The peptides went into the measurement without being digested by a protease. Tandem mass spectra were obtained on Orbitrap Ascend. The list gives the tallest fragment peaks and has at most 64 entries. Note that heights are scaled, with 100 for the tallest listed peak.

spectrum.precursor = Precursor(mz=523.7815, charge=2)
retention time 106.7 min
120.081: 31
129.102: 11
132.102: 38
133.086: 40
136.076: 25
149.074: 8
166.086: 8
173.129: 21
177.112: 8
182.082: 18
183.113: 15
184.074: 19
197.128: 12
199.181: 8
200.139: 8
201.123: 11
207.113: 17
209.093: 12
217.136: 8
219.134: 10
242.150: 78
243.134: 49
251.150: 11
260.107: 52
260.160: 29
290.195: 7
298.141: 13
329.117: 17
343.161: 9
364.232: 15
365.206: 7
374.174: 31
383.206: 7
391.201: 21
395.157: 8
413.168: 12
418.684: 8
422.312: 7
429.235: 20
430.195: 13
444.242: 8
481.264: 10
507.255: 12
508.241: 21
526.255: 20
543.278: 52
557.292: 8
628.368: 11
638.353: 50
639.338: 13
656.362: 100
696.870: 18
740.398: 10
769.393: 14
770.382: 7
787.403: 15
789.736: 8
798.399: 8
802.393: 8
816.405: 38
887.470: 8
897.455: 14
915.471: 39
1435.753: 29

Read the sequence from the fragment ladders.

With a charge of 2+, the precursor at m/z 523.7815 amounts to 1045.548 Da as a neutral molecule.

y series | from C-terminus | start H2O + H+ (19.018):
y1 132.102: +113.084 = L/I
y2 260.160: +128.058 = Q
y3 391.201: +131.041 = M
Whole peptide (MH+) minus the last y ion: 655.35 = an unread stretch

b ladder from the N-terminus, baseline proton = 1.007:
b? 343.161: +342.154 = an unread stretch
b? 430.195: +87.034 = S
b? 543.278: +113.083 = L/I
b? 656.362: +113.084 = L/I
b? 787.403: +131.041 = M
From the last b ion to the whole peptide (MH+, less water): 241.14 = perhaps L/I + Q (order unknown)

Reading, N- to C-terminus: {342.154}SLLMQL (unresolved stretches are given as masses). I and L are not distinguished.

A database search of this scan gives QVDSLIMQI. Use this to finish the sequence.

- QVD: calculated 342.154, observed 342.154
Whole peptide: calculated 1045.548 Da, measured 1045.548.

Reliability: 99%
Peak identities:
mz,ion
132.102,y(1)
260.160,y(2)
391.201,y(3)
343.161,b(3)
430.195,b(4)
543.278,b(5)
656.362,b(6)
787.403,b(7)
242.150,y(2)-H2O
243.134,y(2)-NH3
374.174,y(3)-NH3
413.168,b(4)-NH3
526.255,b(5)-NH3
638.353,b(6)-H2O
639.338,b(6)-NH3
769.393,b(7)-H2O
770.382,b(7)-NH3
897.455,b(8)-H2O
200.139,a(2)
628.368,a(6)
173.129,int SL-CO
183.113,int SL-H2O
201.123,int SL
260.107,int MQ
429.235,int DSLI